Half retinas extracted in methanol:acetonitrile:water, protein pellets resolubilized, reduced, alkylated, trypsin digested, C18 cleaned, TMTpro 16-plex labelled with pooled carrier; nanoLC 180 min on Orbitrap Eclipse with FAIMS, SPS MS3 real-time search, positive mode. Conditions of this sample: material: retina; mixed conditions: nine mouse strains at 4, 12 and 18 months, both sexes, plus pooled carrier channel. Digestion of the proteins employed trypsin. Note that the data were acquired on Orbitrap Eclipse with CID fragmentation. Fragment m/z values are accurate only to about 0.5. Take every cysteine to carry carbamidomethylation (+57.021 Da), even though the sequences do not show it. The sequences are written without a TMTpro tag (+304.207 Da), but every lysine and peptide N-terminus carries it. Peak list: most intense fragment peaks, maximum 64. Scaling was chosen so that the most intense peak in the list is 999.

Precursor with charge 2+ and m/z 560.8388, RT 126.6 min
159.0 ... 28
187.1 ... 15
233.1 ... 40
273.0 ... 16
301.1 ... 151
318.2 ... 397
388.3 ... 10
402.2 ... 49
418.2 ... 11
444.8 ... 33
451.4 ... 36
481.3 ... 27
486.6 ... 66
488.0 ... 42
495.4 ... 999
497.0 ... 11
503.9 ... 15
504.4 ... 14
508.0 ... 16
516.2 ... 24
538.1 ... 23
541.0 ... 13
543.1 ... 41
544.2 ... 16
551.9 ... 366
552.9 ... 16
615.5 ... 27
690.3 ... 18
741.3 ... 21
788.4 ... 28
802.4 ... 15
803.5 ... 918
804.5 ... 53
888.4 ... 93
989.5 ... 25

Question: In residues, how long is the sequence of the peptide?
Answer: Peptide length = 7 residues.

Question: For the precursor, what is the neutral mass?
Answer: From (m/z − 1.00728) × 2 we get 1119.663 Da.

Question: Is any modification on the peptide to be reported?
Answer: No modifications to list.

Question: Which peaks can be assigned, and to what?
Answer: y2 +WI 318.2 | b5 803.5 | b6 +W 989.5 | y2-NH3 301.1 | b3-H2O 615.5 | prec-H2O++ 551.9 | imm W 159.0 | b5 13C 804.5

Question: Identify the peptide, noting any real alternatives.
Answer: LTNGIWI
Match probability: 98%

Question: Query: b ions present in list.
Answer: b5 and b6.

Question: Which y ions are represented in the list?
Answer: y2.

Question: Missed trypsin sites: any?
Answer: Missed cleavages: none.

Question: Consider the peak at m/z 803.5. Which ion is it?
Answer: That's b5 at m/z 803.5, in other words the first 5 residues (LTNGI), charge 1+.